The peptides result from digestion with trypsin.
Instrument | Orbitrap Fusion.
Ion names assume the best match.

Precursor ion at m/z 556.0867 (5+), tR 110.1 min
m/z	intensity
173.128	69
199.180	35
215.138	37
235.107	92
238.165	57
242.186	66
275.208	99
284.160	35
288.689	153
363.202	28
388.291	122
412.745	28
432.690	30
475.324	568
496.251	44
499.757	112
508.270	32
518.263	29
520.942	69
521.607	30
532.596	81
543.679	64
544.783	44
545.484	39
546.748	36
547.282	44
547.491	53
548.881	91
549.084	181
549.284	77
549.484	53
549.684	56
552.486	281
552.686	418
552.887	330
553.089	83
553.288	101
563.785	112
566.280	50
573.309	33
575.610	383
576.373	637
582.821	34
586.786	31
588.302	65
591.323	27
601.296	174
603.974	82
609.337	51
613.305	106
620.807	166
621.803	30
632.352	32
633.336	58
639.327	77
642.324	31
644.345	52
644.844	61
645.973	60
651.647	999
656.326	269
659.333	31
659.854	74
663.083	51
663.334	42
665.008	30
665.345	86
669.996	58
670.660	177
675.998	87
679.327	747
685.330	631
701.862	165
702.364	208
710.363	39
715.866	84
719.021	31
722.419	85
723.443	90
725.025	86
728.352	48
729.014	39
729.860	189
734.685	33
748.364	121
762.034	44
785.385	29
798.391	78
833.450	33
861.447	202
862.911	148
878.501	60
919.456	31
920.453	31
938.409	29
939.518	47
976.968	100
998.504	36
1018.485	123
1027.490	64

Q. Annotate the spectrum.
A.
275.208 → y_2+ +KK
388.291 → y_3+ +L
475.324 → y_4+ +S
238.165 → y_4++
576.373 → y_5+ +T
288.689 → y_5++
723.443 → y_6+ +F
412.745 → y_7++ +T
939.518 → y_8+ +D
591.323 → y_10++ +EI
659.854 → y_11++ +H
639.327 → y_16+++
601.296 → b_5+
748.364 → b_6+ +F
861.447 → b_7+ +L
998.504 → b_8+ +H
499.757 → b_8++
563.785 → b_9++ +Q
620.807 → b_10++ +N
656.326 → b_11++ +A
729.860 → b_12++ +F
798.391 → b_13++ +H
532.596 → b_13+++
862.911 → b_14++ +E
575.610 → b_14+++
919.456 → b_15++ +I
613.305 → b_15+++
976.968 → b_16++ +D
651.647 → b_16+++
1027.490 → b_17++ +T
685.330 → b_17+++
1018.485 → b_17-H2O++
173.128 → a_2+
833.450 → a_7+
552.486 → prec-H2O^5
552.686 → prec-NH3^5
242.186 → internal-LK
552.887 → prec-NH3^5 isotope
553.089 → prec-NH3^5 2nd isotope
553.288 → prec-NH3^5 3rd isotope

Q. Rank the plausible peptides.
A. SIREDFLHQNAFHEIDTFTSLKK
Certainty: 99%

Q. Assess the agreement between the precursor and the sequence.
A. Calculated m/z: 556.0869; error: -0.3 ppm.

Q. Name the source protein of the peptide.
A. V-type ATP synthase alpha chain (atpA, A0AA41K8W6, Enterocloster citroniae), residues 496 to 518; it is shared, with other genes numbering 1.